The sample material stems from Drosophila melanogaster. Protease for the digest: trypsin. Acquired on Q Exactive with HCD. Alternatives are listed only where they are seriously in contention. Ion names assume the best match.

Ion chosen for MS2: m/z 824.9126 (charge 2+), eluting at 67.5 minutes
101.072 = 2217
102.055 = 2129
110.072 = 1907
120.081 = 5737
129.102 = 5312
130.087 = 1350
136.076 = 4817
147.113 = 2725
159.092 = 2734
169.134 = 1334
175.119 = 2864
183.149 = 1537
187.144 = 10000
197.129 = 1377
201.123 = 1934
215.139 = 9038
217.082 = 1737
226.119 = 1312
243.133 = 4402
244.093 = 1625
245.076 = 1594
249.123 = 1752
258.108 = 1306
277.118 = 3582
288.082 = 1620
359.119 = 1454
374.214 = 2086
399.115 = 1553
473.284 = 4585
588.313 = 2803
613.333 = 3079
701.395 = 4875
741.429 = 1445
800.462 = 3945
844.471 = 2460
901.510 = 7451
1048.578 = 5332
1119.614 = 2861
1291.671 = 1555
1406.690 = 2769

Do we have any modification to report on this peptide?
No, none to report.

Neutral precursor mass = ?
The value is 1647.811 Da, the product of (m/z − 1.00728) and 2.

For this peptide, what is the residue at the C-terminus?
The residue is arginine (R).

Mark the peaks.
101.07 is imm. Q, 102.06 is imm. E, 120.08 is imm. F, 175.12 is y(1), 201.12 is internal TV, 215.14 is a(2), 217.08 is internal ED-28, 243.13 is b(2), 244.09 is internal GDA, 245.08 is internal ED, 249.12 is internal FT, 288.08 is internal DGD, 359.12 is internal DGDA, 374.21 is y(3), 473.28 is y(4), 588.31 is y(5), 701.40 is y(6), 800.46 is y(7), 901.51 is y(8), 1048.58 is y(9), 1119.61 is y(10), 1291.67 is y(12), 1406.69 is y(13)

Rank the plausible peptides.
IEDGDAFTVLDVAQR, probability 99%

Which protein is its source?
Something about silencing protein 10 (Sas10, Q9I7W5), residues 290 to 304.

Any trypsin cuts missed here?
Count: 0.

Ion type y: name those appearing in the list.
y1, y3, y4, y5, y6, y7, y8, y9, y10, y12 and y13.